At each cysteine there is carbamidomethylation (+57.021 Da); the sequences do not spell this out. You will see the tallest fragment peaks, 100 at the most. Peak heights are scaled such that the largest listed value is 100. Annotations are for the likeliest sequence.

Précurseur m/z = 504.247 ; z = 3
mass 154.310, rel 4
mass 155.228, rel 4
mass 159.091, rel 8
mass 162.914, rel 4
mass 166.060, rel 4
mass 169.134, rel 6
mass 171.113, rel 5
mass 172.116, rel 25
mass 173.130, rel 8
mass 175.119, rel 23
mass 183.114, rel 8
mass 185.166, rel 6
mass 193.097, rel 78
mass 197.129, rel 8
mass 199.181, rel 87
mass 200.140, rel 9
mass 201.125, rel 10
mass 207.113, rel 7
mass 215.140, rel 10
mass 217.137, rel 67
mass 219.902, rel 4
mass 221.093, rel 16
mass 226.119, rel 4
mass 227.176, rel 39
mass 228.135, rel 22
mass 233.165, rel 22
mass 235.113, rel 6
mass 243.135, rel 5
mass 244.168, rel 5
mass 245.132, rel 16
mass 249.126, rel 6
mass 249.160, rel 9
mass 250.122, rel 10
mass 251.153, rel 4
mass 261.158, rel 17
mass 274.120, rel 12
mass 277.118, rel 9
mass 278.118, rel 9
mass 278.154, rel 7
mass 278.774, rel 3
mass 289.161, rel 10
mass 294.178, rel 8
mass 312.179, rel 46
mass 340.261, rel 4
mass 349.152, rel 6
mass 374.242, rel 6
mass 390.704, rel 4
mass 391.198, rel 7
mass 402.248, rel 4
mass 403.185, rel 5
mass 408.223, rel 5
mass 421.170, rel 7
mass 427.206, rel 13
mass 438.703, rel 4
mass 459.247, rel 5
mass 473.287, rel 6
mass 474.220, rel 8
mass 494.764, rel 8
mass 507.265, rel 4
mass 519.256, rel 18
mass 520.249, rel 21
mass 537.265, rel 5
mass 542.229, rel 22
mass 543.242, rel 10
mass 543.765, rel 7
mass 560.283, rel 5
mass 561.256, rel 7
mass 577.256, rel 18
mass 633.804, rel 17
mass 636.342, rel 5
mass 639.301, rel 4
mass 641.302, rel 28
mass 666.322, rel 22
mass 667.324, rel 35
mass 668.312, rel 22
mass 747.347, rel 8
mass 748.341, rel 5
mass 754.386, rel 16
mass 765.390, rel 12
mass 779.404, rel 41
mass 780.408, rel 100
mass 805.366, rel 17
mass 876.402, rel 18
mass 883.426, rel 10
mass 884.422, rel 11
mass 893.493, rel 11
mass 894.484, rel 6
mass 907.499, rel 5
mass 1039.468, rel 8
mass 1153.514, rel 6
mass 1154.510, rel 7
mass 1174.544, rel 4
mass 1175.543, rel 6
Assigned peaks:
217.137 a2+
245.132 b2+
294.178 y2+
349.152 int. NYA
391.198 y3-NH3+
403.185 y6++
408.223 y3+
438.703 y7++
519.256 y4-H2O+
520.249 y4-NH3+
537.265 y4+
543.242 b9-H2O++
577.256 y9++
633.804 y10++
668.312 y5+
805.366 y6+
876.402 y7+
1039.468 y8+
1153.514 y9+
1154.510 y9+ isotope
Match: MLLNYAHMENFK, probability 0.99
Molecular formula: C68H103N17O18S2 | Calculated mass: 1509.7108 Da | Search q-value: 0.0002 | Observed mass: 1509.719 Da

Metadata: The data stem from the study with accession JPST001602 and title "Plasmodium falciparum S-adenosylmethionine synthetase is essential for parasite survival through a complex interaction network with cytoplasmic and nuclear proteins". The sample: organism: Plasmodium falciparum; strain: NF54; extract: streptavidin pull-down of biotinylated proteins; method: nanoLC-MS/MS Orbitrap Exploris 480 DDA positive mode. The protease used was trypsin. The peptide ions were fragmented by HCD.